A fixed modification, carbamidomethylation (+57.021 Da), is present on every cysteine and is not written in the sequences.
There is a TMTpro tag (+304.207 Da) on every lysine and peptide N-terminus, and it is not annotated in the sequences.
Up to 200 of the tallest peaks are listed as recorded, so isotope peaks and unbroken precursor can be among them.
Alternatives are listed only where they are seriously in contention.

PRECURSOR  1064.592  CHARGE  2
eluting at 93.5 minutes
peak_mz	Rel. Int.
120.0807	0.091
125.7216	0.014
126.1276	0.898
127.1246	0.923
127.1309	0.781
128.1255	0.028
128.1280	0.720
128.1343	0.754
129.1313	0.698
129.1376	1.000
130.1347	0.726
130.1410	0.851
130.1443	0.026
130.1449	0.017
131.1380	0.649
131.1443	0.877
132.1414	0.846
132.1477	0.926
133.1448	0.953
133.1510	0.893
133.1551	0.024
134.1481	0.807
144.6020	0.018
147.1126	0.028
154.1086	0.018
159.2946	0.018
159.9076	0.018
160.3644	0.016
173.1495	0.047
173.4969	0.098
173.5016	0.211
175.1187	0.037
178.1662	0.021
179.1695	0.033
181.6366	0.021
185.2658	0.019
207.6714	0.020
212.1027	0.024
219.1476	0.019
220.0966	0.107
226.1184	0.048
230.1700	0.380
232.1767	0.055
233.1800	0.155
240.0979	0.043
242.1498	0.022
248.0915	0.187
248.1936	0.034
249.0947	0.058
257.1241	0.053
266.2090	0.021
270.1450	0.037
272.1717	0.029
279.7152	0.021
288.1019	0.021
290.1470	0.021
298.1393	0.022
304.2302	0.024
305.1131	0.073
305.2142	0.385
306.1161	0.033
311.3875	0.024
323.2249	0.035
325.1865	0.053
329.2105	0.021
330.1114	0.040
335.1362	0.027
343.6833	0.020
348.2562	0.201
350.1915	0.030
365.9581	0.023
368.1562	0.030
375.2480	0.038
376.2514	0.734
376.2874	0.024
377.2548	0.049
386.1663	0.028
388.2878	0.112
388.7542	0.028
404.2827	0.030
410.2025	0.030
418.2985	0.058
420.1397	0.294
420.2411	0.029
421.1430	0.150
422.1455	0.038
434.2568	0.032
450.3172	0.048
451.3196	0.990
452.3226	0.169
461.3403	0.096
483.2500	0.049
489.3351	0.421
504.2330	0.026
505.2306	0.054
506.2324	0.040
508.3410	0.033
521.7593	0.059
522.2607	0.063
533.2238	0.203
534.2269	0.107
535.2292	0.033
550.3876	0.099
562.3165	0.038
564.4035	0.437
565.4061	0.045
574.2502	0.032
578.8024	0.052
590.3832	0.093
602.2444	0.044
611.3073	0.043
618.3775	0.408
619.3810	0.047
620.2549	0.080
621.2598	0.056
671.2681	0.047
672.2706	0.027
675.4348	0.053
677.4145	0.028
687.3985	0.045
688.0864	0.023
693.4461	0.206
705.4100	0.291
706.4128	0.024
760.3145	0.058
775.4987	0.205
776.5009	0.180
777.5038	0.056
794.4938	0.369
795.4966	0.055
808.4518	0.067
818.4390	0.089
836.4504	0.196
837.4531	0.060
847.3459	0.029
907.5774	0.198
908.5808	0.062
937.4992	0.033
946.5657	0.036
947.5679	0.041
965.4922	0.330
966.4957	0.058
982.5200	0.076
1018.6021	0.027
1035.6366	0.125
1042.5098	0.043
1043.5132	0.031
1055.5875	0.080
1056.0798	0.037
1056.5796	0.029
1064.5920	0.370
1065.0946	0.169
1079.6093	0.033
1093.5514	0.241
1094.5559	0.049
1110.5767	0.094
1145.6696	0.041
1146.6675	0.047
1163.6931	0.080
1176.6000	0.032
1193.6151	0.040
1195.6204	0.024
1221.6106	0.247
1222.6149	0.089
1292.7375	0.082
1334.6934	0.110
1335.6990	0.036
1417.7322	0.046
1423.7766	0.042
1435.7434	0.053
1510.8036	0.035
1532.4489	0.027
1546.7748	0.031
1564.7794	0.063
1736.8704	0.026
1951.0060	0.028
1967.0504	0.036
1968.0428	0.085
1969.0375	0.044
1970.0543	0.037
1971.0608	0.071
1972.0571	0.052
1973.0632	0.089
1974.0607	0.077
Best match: AIESMEQQLTELK [0.99]
Molecular formula: C80[13C]14H160N18[15N]4O30S
Monoisotopic mass: 2127.1743 Da
Explained intensity: 78%
Source protein: Nucleoprotein TPR (Tpr, F1MA98)
Precursor neutral mass: 2127.169 Da
Residues whose order the peaks leave open: none
Marked peaks: 451.3196 y1 | 564.4035 y2 | 693.4461 y3 | 794.4938 y4 | 907.5774 y5 | 1035.6366 y6 | 1163.6931 y7 | 1292.7375 y8 | 1423.7766 y9 | 1510.8036 y10 | 376.2514 b1 | 489.3351 b2 | 618.3775 b3 | 705.4100 b4 | 836.4504 b5 | 965.4922 b6 | 1093.5514 b7 | 1221.6106 b8 | 1334.6934 b9 | 1435.7434 b10 | 1564.7794 b11 | 675.4348 y3-H2O | 1018.6021 y6-NH3 | 1146.6675 y7-NH3 | 687.3985 b4-H2O | 818.4390 b5-H2O | 1417.7322 b10-H2O | 1546.7748 b11-H2O | 348.2562 a1 | 461.3403 a2 | 590.3832 a3 | 677.4145 a4 | 808.4518 a5 | 937.4992 a6 | 1193.6151 a8 | 1055.5875 prec-H2O++ | 1064.5920 prec++ | 242.1498 internal-QL | 257.1241 internal-QQ | 368.1562 internal-EQQ-H2O | 386.1663 internal-EQQ | 305.2142 intact tag | 126.1276 reporter | 127.1246 reporter | 127.1309 reporter | 128.1255 reporter | 128.1280 reporter | 128.1343 reporter | 129.1313 reporter | 129.1376 reporter | 130.1347 reporter | 130.1410 reporter | 130.1443 reporter | 130.1449 reporter | 131.1380 reporter | 131.1443 reporter | 132.1414 reporter | 132.1477 reporter | 133.1448 reporter | 133.1510 reporter | 133.1551 reporter | 134.1481 reporter | 377.2548 b1 iso1 | 452.3226 y1 iso1 | 565.4061 y2 iso1 | 619.3810 b3 iso1 | 706.4128 b4 iso1 | 795.4966 y4 iso1 | 837.4531 b5 iso1 | 908.5808 y5 iso1 | 966.4957 b6 iso1 | 1056.0798 prec-H2O++ iso1 | 1056.5796 prec-H2O++ iso2 | 1065.0946 prec++ iso1 | 1094.5559 b7 iso1 | 1222.6149 b8 iso1 | 1335.6990 b9 iso1

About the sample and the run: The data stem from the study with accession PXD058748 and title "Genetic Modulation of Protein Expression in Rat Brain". This one is from Rattus norvegicus. The sample: material: whole brain. Enzyme used for proteolysis: trypsin. Acquired on Orbitrap Fusion with HCD.